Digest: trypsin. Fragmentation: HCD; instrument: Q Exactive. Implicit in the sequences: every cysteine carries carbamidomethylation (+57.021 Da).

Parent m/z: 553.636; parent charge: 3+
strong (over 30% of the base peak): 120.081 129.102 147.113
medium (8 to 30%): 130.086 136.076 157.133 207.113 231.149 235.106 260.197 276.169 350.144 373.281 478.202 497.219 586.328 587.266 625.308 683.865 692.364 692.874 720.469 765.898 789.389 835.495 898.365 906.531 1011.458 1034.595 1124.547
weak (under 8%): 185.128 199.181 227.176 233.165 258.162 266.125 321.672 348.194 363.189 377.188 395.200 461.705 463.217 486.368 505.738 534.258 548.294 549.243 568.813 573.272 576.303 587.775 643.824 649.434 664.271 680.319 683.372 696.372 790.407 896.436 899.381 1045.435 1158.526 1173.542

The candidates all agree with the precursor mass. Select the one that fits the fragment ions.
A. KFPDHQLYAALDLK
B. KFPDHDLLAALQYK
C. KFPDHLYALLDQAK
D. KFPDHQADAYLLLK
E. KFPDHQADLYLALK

KFPDHQADAYLLLK (D).

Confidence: 99%
Marked peaks: 120.081: imm F, 129.102: y1-H2O+, 130.086: y1-NH3+, 136.076: imm Y, 147.113: y1+, 199.181: int. LL-CO, 207.113: int. AY-CO, 227.176: int. LL, 235.106: int. AY, 258.162: b2-H2O+, 260.197: y2+, 266.125: int. HQ, 276.169: b2+, 348.194: int. AYL, 350.144: int. PDH, 373.281: y3+, 377.188: b6++, 461.705: b8-NH3++, 463.217: int. DAYL, 478.202: int. PDHQ, 486.368: y4+, 497.219: b9-NH3++, 505.738: b9++, 549.243: int. PDHQA, 586.328: y10++, 587.266: b10++, 625.308: b5+, 643.824: b11++, 649.434: y5+, 664.271: int. PDHQAD, 683.372: y12-H2O++, 683.865: y12-NH3++, 692.364: y12++, 720.469: y6+, 765.898: y13++, 835.495: y7+, 906.531: y8+, 1034.595: y9+, 1173.542: b10+